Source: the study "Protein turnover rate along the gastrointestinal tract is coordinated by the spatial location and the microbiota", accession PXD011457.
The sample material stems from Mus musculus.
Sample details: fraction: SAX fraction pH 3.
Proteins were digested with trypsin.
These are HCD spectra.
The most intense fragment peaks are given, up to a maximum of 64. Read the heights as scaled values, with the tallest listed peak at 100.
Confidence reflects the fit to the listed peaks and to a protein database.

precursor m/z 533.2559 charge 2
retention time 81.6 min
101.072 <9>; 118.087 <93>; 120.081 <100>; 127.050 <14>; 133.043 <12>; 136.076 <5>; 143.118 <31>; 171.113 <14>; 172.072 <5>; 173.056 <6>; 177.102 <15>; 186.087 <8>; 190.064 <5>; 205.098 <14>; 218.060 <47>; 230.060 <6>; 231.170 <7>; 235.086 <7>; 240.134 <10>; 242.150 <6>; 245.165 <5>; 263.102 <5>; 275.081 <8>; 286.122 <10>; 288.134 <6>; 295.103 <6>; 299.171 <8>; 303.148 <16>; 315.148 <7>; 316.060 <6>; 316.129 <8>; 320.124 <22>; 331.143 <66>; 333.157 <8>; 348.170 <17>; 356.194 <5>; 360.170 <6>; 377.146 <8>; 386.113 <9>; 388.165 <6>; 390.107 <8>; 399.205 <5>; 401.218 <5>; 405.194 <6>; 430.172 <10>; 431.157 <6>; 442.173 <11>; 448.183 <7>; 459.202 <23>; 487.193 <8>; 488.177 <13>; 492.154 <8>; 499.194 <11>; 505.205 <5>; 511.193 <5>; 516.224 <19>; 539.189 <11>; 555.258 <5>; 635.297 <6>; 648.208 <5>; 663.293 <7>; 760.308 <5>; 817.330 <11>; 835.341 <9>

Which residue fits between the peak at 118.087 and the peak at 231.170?
Difference 113.083, in line with leucine or isoleucine (L/I) (residue mass 113.084).

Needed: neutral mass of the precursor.
That works out to 1064.497 Da: (m/z − 1.00728) × 2.

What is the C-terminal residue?
Valine, symbol V.

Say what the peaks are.
118.09 y1 +V | 231.17 y2 +I | 218.06 b2 +C(+57.02)G | 331.14 b3 +L | 459.20 b4 +Q | 516.22 b5 +G | 663.29 b6 +F | 835.34 b8 +DG | 442.17 b4-NH3 | 499.19 b5-NH3 | 760.31 b7-H2O | 817.33 b8-H2O | 133.04 a1 | 190.06 a2 | 303.15 a3 | 635.30 a6 | 143.12 internal GL-CO | 171.11 internal GL | 173.06 internal DG | 177.10 internal GF-CO | 186.09 internal QG | 205.10 internal GF | 242.15 internal LQ | 263.10 internal FD | 299.17 internal GLQ | 320.12 internal GFD | 333.16 internal QGF | 356.19 internal GLQG | 377.15 internal GFDG | 448.18 internal QGFD | 101.07 imm(Q) | 120.08 imm(F)

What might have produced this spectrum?
#1 C(+57.02)GLQGFDGIV (near certain, 99%)

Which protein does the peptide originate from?
Ketohexokinase (Khk, P97328), residues 289 to 298.